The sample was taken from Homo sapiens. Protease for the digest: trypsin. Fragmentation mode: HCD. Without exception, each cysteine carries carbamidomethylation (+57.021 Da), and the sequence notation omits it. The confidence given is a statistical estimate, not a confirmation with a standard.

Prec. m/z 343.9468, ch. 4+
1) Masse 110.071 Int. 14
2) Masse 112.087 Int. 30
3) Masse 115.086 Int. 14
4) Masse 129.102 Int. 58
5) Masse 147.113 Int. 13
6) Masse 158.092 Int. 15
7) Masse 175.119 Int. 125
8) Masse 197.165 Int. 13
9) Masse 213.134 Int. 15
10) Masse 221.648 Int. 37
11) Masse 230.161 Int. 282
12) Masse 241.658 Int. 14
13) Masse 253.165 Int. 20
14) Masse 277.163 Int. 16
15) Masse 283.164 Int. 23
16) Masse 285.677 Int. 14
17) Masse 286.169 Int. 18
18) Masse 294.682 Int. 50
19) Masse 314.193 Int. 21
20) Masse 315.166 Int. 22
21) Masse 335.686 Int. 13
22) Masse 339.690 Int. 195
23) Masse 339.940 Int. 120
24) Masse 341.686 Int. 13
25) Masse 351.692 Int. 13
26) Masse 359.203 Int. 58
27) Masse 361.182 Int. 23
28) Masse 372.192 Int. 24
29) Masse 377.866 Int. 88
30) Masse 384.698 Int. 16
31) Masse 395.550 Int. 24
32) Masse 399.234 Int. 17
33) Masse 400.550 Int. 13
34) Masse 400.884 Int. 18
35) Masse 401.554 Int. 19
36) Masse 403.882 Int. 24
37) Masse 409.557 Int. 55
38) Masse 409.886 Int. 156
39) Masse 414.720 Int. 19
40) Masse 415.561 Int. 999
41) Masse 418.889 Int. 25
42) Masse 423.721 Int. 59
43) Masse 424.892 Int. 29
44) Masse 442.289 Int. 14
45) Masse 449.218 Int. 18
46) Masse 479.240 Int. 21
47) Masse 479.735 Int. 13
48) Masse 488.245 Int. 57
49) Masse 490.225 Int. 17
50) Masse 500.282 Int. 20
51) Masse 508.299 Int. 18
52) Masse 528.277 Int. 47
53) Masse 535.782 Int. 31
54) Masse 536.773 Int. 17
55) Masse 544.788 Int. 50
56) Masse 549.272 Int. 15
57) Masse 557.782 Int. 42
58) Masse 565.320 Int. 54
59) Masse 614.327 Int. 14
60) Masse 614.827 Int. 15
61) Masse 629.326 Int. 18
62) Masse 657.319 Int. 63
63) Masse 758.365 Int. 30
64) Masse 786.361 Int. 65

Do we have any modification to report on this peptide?
Nope.

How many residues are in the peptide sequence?
Peptide length = 10 residues.

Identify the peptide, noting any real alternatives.
KLREEEEKRR
Certainty: very strong, 99%

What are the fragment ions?
175.119 [y1 +R], 230.161 [y3(2+) +KR], 294.682 [y4(2+) +E], 359.203 [y5(2+) +E], 423.721 [y6(2+) +E], 488.245 [y7(2+) +E], 377.866 [y8(3+) +R], 415.561 [y9(3+) +L], 158.092 [y1-17], 314.193 [y2-17], 442.289 [y3-17], 221.648 [y3-17(2+)], 285.677 [y4-18(2+)], 286.169 [y4-17(2+)], 414.720 [y6-18(2+)], 479.240 [y7-18(2+)], 479.735 [y7-17(2+)], 557.782 [y8-17(2+)], 614.327 [y9-17(2+)], 384.698 [b6-17(2+)], 449.218 [b7-17(2+)], 339.690 [prec-17(4+)], 399.234 [LRE internal], 528.277 [LREE internal], 112.087 [imm. R-17], 339.940 [prec-17(4+) isotope], 614.827 [y9-17(2+) isotope]

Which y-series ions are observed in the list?
y1, y3, y4, y5, y6, y7, y8 and y9.

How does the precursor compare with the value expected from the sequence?
With a calculated m/z of 343.9468, the error comes to -0.1 ppm.

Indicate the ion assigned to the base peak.
Assignment for m/z 415.561: y9(3+), i.e. the last 9 residues (LREEEEKRR), charge 3+.

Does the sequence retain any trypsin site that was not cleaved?
Yes, 4; the enzyme did not cut after K1, R3, K8 and R9.